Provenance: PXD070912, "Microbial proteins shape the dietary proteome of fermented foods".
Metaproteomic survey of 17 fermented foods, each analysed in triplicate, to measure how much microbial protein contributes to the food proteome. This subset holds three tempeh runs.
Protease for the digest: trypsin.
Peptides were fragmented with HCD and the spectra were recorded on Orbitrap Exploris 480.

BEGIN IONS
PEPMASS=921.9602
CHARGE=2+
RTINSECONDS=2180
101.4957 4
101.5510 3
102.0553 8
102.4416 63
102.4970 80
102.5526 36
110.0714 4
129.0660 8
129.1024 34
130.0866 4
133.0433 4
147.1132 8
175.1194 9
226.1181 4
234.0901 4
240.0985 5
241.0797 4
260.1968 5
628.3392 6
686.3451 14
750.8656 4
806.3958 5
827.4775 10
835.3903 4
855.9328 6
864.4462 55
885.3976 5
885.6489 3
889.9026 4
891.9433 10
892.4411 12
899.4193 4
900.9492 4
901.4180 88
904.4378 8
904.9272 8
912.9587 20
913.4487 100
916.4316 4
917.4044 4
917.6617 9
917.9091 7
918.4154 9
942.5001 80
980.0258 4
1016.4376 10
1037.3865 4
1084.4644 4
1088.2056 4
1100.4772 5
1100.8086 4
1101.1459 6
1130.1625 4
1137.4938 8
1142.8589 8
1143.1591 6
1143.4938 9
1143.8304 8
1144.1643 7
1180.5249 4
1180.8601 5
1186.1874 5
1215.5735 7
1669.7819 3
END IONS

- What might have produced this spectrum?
  1. DVKERAKDYGSYAQGR (99%)

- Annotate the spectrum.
  913.4487 prec-NH3++, 901.4180 y8, 942.5001 b8, 864.4462 y15++, 912.9587 prec-H2O++, 686.3451 y12++, 827.4775 b7, 1016.4376 y9, 175.1194 y1, 102.0553 immonium E, 1215.5735 y11, 855.9328 y15-NH3++, 628.3392 b5, 806.3958 b14++, 750.8656 y13++

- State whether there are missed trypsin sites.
  Uncut after K3, R5 and K7; total 3.

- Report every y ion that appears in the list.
  y1, y8, y9, y11, y12, y13 and y15.

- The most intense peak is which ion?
  m/z 913.4487: prec-NH3++, the whole peptide after loss of ammonia.